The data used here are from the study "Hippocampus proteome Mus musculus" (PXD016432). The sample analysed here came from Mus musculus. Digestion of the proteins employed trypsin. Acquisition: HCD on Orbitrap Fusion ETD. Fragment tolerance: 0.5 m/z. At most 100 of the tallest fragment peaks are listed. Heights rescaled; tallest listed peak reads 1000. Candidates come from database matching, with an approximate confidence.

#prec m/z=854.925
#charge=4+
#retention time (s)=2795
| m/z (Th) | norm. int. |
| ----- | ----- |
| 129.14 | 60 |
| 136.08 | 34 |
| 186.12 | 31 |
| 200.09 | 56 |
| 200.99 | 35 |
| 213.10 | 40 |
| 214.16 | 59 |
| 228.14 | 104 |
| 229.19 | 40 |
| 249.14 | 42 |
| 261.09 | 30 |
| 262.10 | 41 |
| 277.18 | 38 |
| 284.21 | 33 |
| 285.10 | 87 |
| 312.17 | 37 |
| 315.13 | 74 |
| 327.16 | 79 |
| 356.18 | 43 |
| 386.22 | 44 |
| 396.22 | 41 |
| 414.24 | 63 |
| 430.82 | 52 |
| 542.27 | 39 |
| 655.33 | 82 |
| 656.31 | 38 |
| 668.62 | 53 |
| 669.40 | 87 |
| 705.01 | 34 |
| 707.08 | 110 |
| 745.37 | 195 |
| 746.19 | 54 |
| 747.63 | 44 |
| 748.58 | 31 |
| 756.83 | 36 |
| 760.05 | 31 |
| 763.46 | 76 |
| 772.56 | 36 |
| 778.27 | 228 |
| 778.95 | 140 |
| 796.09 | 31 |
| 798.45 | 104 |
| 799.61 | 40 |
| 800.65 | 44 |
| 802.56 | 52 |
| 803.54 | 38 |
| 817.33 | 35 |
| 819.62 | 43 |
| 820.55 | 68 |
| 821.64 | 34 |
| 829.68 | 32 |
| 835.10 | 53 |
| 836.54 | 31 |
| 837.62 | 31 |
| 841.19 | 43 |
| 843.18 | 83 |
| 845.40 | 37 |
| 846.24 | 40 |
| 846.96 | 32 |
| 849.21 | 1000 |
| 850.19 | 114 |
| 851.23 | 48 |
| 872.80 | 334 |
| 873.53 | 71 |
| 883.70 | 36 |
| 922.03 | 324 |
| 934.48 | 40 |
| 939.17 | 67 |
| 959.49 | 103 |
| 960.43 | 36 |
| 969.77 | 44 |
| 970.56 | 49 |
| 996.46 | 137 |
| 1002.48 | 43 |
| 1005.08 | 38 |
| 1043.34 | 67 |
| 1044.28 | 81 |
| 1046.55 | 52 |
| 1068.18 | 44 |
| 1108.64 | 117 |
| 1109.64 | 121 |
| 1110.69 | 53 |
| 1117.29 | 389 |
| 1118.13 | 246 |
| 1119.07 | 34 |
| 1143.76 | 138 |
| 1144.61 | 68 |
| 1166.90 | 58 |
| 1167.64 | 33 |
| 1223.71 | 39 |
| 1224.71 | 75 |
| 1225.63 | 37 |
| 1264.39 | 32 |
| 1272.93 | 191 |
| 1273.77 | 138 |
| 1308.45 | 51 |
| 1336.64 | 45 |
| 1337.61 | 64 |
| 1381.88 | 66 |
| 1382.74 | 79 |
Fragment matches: y2 +SR = 262.10, y6 = 763.46, y9 +GEP = 1046.55, y16^2 = 939.17, y19^2 +PQM = 1117.29, y20^3 +V = 778.27, y22^2 +PD = 1272.93, y22^3 = 849.21, y23^3 +A = 872.80, y25^3 +IF = 959.49, b3 +GGA = 186.12, b4 +E = 315.13, b5 +V = 414.24, b6 +Q = 542.27, b7 +I = 655.33, b9 +FA = 873.53, b10 +P = 970.56, b5-H2O = 396.22, y6-H2O or y19^3 = 745.37, b7 13C = 656.31
Best candidate: GGAEVQIFAPDVPQMHVIDHTKGEPSERESR (confidence 0.99)
Mods: none
Chemical formula: C146H230N44O49S
Intensity explained: 39%
Bond coverage: 14 of 30
Observed mass: 3415.671 Da
Order not shown by the fragments: G1-A3, P13-M15, H16-K22, G23-P25, S26-E29, S30-R31